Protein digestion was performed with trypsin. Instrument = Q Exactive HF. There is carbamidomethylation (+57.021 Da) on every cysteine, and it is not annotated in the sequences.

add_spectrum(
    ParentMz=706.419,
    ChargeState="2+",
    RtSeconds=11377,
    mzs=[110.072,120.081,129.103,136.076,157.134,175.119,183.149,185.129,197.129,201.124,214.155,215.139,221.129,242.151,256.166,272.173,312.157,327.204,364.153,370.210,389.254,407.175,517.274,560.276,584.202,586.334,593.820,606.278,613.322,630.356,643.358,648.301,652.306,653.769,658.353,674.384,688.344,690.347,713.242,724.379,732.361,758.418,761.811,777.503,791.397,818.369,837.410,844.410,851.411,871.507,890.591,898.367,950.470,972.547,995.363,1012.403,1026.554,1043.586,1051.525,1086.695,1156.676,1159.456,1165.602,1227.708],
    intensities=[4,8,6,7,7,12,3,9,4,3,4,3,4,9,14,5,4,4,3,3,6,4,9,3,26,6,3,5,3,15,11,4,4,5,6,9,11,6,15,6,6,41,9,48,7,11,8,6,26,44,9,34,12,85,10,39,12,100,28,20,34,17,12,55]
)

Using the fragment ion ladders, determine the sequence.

Converting the precursor at m/z 706.419 (2+) to neutral mass gives 1410.823 Da.

y ions in order from the C-terminus, measured from water plus a proton (19.018):
y1 175.119: +156.101 = R
y ion 517.274: +342.155 = residues left unassigned
y ion 630.356: +113.082 = L/I
y ion 758.418: +128.062 = Q
y ion 871.507: +113.089 = L/I
y ion 972.547: +101.040 = T
y ion 1043.586: +71.039 = A
y ion 1156.676: +113.090 = L/I
y ion 1227.708: +71.032 = A
End of the y ladder to MH+: 184.12 = a mass that would fit A + L/I

Here is the b series, read from the N-terminus and starting from a proton (1.007):
b2 185.129: +184.122 = a mass that would fit A + L/I
b3 256.166: +71.037 = A

These steps get as far as <184.122>ALATLQL<342.155>R, leaving the gaps open. Any L could be I.

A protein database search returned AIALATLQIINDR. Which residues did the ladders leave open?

- AI: calculated 184.121, observed 184.122
- IND: calculated 342.154, observed 342.155
The peptide's calculated mass is 1410.819 Da.

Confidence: near certain
Explained peaks: 1043.586 = y9; 972.547 = y8; 1227.708 = y11; 871.507 = y7; 758.418 = y6; 1156.676 = y10; 630.356 = y5; 256.166 = b3; 175.119 = y1; 1026.554 = y9-NH3; 242.151 = int(LQ); 517.274 = y4; 185.129 = b2; 157.134 = a2; 197.129 = int(TL-H2O); 214.155 = int(LQ-CO); 215.139 = int(TL)